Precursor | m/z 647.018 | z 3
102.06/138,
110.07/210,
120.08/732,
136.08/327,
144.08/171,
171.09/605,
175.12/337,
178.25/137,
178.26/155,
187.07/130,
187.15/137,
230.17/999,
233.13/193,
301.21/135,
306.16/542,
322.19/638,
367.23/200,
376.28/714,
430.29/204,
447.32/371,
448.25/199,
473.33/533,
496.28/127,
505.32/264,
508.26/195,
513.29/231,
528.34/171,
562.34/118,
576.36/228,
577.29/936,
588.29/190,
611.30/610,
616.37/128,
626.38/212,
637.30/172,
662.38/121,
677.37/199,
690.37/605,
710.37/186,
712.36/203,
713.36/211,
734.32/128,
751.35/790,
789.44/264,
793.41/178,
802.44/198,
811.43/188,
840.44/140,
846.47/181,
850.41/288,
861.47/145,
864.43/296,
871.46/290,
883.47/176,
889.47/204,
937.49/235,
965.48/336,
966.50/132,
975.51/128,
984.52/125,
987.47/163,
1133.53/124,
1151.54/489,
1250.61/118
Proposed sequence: [TMT6plex]-TVWEGSIPYDDAK[TMT6plex]
P(correct): 0.99
Calculated monoisotopic mass: 1938.0140 Da
Source protein: Uncharacterized protein (Dhaf_2778, B8FX83)
Position in protein: 342-354
Species: Desulfitobacterium hafniense
Neutral mass: 1938.032 Da
Identified fragments: 102.06 = Imm-E | 136.08 = Imm-Y | 230.17 = cleaved tag | 376.28 = y_1 | 430.29 = b_2 | 447.32 = y_2 | 562.34 = y_3 | 616.37 = b_3 | 677.37 = y_4 | 802.44 = b_5 | 840.44 = y_5 | 861.47 = a_6 | 871.46 = b_6-18 | 889.47 = b_6 | 937.49 = y_6

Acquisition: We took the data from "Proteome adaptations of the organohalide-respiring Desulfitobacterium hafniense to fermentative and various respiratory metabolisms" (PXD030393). The origin of the sample is Desulfitobacterium hafniense DCB-2. Sample details: strain: DCB-2; material: cells; extract: OFF-Gel peptide fraction; fraction: 01. Proteins were subjected to digestion with trypsin. How were the spectra acquired? On Orbitrap Fusion Lumos, using HCD.